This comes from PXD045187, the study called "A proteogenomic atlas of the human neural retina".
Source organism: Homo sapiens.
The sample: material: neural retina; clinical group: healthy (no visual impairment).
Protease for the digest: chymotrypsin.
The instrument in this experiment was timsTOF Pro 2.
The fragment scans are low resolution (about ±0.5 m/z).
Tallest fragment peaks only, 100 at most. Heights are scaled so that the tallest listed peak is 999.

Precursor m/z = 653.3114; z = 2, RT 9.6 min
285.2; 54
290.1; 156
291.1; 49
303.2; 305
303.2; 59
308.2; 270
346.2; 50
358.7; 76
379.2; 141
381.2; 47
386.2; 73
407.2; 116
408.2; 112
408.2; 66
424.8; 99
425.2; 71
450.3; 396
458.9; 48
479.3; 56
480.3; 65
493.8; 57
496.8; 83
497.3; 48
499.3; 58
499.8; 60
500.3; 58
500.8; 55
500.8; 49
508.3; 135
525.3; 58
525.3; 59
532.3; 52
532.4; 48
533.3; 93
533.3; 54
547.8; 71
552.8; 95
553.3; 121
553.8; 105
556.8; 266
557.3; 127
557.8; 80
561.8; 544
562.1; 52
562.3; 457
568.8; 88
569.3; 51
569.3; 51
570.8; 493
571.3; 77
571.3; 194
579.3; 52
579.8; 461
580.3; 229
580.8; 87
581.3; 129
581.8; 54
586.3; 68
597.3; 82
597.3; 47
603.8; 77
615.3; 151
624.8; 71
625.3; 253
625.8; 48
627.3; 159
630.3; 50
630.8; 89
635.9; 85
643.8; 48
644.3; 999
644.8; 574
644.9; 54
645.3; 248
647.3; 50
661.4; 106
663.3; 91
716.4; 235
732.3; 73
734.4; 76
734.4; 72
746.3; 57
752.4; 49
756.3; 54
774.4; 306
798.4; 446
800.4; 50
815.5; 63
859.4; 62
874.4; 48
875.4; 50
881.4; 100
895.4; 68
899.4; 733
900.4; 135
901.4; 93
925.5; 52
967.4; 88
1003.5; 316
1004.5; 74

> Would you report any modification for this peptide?
Nope.

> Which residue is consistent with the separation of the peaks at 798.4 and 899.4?
Peak-to-peak difference 101.0; matches threonine (T), residue mass 101.0.

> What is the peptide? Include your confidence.
* GSYVTHETKHF (0.99)

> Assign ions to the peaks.
644.3 is p-H2O 2+, 899.4 is y7, 570.8 is b10 2+, 798.4 is y6, 450.3 is y7 2+, 1003.5 is b9, 774.4 is b7, 303.2 is y2, 308.2 is b3, 627.3 is b6-H2O, 290.1 is b3-H2O, 379.2 is a4, 508.3 is b5, 900.4 is y7 isotope, 407.2 is b4, 661.4 is y5, 881.4 is y7-H2O, 1004.5 is b9 isotope, 480.3 is a5, 285.2 is y2-H2O, 756.3 is b7-H2O, 532.3 is y4, 875.4 is b8

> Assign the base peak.
The ion p-H2O 2+ accounts for m/z 644.3: the whole peptide after loss of water.

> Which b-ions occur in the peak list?
b3, b4, b5, b7, b8, b9 and b10.

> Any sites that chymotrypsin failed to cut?
1 in total, after Y3.